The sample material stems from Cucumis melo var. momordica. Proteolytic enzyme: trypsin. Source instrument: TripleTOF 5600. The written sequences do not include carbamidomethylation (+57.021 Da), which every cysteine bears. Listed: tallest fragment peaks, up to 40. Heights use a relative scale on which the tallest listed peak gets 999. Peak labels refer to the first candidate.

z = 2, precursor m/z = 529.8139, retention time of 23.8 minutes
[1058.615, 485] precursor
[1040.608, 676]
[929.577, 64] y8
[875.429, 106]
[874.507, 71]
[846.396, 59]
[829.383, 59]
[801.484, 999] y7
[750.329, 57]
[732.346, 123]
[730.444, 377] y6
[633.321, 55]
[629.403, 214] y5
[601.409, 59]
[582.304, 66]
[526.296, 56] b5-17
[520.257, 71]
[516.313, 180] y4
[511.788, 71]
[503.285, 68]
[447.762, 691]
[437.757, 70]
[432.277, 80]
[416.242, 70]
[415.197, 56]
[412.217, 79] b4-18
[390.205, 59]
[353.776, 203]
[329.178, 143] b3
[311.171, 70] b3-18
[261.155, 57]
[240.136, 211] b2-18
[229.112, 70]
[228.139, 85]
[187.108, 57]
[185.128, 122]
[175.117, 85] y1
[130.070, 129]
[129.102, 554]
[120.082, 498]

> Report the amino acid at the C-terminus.
Arginine, written R.

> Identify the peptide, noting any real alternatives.
EKATLEVLR
Chance of being right: 0.99